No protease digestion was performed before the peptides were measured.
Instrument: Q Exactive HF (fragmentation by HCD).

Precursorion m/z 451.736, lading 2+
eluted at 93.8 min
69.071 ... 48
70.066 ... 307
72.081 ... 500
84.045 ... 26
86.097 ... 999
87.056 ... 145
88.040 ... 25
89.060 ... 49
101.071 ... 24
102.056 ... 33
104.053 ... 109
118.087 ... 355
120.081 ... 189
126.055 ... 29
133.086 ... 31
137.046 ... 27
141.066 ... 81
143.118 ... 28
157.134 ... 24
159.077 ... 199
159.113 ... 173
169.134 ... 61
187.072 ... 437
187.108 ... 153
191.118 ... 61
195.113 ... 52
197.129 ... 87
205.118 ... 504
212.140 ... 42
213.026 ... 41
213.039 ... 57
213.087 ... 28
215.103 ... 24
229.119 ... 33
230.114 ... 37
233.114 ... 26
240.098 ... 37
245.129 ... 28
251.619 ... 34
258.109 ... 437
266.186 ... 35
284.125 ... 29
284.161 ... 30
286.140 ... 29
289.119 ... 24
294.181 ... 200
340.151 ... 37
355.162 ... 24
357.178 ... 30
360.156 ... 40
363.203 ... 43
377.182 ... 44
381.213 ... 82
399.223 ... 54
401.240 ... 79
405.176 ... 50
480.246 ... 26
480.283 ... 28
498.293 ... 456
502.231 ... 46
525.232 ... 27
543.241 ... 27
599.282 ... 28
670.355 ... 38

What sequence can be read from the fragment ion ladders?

Precursor m/z = 451.736, charge = 2+, neutral mass = 901.457 Da.

y ions: C-terminus first, starting mass water plus a proton (19.018):
y1 118.087: +99.069 = V
y2 205.118: +87.031 = S
y4 401.240: +196.122 = a mass that would fit P + V
y5 498.293: +97.053 = P
Subtract the last y ion from the whole peptide (MH+): 404.17 = an unassigned stretch

Series: b; read from: N-terminus; start: a proton (1.007):
b(n) 187.072: +186.065 = a mass that would fit W, or A + D, or E + G
b(n) 258.109: +71.037 = A
b(n) 405.176: +147.067 = F
b(n) 502.231: +97.055 = P
b(n) 599.282: +97.051 = P
Gap from the last b ion to MH+ - H2O: 285.17 = an unassigned stretch

From b 599.282, y 205.118 and the neutral mass: 99.07 = V

Reading, N- to C-terminus: [gap 186.065]AFPPVSV (unresolved stretches are given as masses).

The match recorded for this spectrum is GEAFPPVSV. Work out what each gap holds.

GE accounts for the 186.065 gap (calc. 186.064).
Calculated mass 901.455 Da; observed 901.457 Da.

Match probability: 0.99
Identified fragments: [(205.118, "y2+"), (72.081, "V immonium"), (498.293, "y5+"), (258.109, "b3+"), (187.072, "b2+"), (118.087, "y1+"), (70.066, "P immonium"), (294.181, "internal PPV"), (159.077, "a2+"), (120.081, "F immonium"), (187.108, "y2-H2O+"), (197.129, "internal PV"), (381.213, "internal PPVS"), (401.240, "y4+"), (169.134, "internal PV-CO"), (195.113, "internal PP"), (405.176, "b4+"), (502.231, "b5+"), (377.182, "a4+"), (230.114, "a3+"), (240.098, "b3-H2O+"), (102.056, "E immonium"), (284.161, "internal PVS"), (480.283, "y5-H2O+"), (599.282, "b6+"), (245.129, "internal FP"), (84.045, "E-H2O immonium")]